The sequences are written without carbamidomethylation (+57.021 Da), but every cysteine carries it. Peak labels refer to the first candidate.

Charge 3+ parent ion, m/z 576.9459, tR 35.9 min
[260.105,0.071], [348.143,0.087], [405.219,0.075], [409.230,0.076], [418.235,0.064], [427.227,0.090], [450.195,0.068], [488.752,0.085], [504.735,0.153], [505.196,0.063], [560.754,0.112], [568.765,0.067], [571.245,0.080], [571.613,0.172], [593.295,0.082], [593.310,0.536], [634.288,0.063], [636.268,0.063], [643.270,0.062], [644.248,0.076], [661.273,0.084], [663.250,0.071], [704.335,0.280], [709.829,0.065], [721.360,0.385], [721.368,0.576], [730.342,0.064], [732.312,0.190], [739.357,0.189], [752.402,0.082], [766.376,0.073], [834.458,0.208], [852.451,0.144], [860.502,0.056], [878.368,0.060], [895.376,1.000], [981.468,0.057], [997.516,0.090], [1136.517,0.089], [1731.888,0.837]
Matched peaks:
| m/z | ion |
|---|---|
| 450.20 | internal NTAY |
| 504.74 | b9²⁺ |
| 568.77 | b10²⁺ |
| 593.30 | y5 |
| 634.29 | b11²⁺ |
| 643.27 | b6-H2O |
| 644.25 | b6-NH3 |
| 661.27 | b6 |
| 704.34 | y6-NH3 |
| 721.36 | y6 |
| 732.31 | b7 |
| 878.37 | b8-NH3 |
| 895.38 | b8 |
| 997.52 | y8 |
| 1136.52 | b10 |
Peptide call: DDSKNTAYLQMN[Deamidated]SLK
Match confidence: 80%
Precursor neutral mass: 1727.816 Da

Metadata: Proteins were digested with trypsin. Analysis was carried out on Q Exactive.